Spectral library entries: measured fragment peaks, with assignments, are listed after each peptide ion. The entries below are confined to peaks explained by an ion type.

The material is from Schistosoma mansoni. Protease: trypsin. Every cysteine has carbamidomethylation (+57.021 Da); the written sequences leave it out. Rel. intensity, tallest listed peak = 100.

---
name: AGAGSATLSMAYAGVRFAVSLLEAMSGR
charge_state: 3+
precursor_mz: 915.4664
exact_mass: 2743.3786
m_z: [2116.066, 2330.197, 2229.146, 2401.232, 1897.999, 2029.032, 2545.291, 2488.262, 521.250, 1826.958, 963.491, 1280.664, 1575.830, 326.146, 397.183, 498.231, 1663.897, 1592.861, 1062.557, 1646.861, 1133.594, 763.378, 200.103, 257.125, 2383.211, 650.293, 611.316, 2098.044, 344.156, 1115.077]
RelativeIntensity: [100, 83, 53, 46, 26, 25, 24, 22, 16, 13, 12, 11, 10, 9, 9, 8, 7, 7, 6, 6, 6, 6, 5, 5, 5, 4, 4, 4, 4, 4]
annotation: ["y20+", "y22+", "y21+", "y23+", "y18+", "y19+", "y25+", "y24+", "y5+", "y17+", "y9+", "y12+", "y15-NH3+", "b5-H2O+", "b6-H2O+", "b7-H2O+", "y16+", "y15+", "y10+", "y16-NH3+", "y11+", "y7+", "b3+", "b4+", "y23-H2O+", "y6+", "b8-H2O+", "y20-H2O+", "b5+", "y21++"]
Estimated probability: 99%

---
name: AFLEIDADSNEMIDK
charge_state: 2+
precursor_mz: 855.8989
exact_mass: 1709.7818
m_z: [219.113, 201.124, 120.081, 191.118, 243.133, 129.102, 1137.469, 332.197, 229.118, 147.113, 215.139, 1250.557, 1022.449, 506.265, 836.384, 262.139, 951.410, 1379.610, 130.086, 375.224]
RelativeIntensity: [100, 81, 71, 70, 56, 49, 48, 39, 36, 34, 31, 28, 28, 28, 28, 24, 21, 20, 19, 15]
annotation: ["b2+", "internal ID-CO", "Imm-F", "a2+", "internal LE", "y1-H2O+", "y10+", "b3+", "internal ID", "y1+", "internal LE-CO", "y11+", "y9+", "y4+", "y7+", "y2+", "y8+", "y12+", "y1-NH3+", "y3+"]
Estimated probability: 99%